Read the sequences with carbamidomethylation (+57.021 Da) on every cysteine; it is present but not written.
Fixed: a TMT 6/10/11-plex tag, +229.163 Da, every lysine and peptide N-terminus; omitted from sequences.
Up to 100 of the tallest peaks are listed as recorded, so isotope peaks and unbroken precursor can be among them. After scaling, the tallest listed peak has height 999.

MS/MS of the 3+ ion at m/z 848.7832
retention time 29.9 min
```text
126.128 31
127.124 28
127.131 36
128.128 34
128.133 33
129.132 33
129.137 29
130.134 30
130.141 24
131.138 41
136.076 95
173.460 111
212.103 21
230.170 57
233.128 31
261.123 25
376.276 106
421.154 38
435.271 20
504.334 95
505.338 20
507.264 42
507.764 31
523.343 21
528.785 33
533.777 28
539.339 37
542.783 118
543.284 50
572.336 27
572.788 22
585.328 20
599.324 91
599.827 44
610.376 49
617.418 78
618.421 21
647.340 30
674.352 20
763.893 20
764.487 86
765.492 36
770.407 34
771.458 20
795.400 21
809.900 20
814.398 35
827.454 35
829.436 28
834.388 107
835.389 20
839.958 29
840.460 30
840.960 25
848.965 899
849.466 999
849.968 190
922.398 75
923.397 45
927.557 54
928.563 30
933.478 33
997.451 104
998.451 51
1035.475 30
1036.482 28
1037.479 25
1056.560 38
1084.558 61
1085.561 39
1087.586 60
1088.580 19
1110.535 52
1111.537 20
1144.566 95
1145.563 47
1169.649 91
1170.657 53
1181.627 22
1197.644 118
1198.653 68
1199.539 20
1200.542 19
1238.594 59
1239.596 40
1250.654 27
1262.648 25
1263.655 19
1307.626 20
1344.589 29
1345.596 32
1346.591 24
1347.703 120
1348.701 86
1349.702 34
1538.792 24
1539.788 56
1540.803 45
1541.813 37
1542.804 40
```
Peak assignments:
y8: 1347.703
b9 2+: 542.783
b10: 1197.644
y1: 376.276
imm. Y: 136.076
y2: 504.334
b10 2+: 599.324
a10: 1169.649
y8 M+1: 1348.701
y4: 764.487
y3: 617.418
b10 M+1: 1198.653
b9: 1084.558
y6: 1087.586
cleaved tag: 230.170
y5: 927.557
a10 M+1: 1170.657
b9 2+ M+1: 543.284
b10 2+ M+1: 599.827
b8 2+: 507.264
reporter: 131.138
b9 M+1: 1085.561
internal-PYC: 421.154
a9: 1056.560
y4 M+1: 765.492
reporter: 127.131
y8 M+2: 1349.702
reporter: 128.128
reporter: 128.133
reporter: 129.132
b8 2+ M+1: 507.764
reporter: 126.128
internal-PY-CO: 233.128
reporter: 130.134
y5 M+1: 928.563
reporter: 129.137
b9-H2O 2+: 533.777
b6: 829.436
reporter: 127.124
y7: 1250.654
b3: 572.336
internal-PY: 261.123
reporter: 130.141
y3 M+1: 618.421
y2 M+1: 505.338
y8 2+: 674.352
y6 M+1: 1088.580
Rank 1: RADGEAPSALPYCYFLQK (prob. 99%)
Mods: only the fixed ones | Formula: C110[13C]8H180N26[15N]2O32S | Theoretical neutral mass: 2543.3248 Da | Mass error: +1.2 ppm | Precursor neutral mass: 2543.328 Da
Probably mixed in: ICDTDYIQYPNYCSFK (3+), giving y2 523.343, y3 610.376, y4 770.407, b5 834.388, b6 997.451, b7 1110.535, y7 1144.566, b8 1238.594, y8 1307.626

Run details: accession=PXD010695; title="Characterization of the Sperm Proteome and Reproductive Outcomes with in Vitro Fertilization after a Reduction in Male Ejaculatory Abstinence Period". The sample was sourced from Homo sapiens. Recorded for this sample: material: sperm from semen; clinical group: normal. Digestion of the proteins employed trypsin. MS2 spectra: HCD, acquired on Orbitrap Fusion.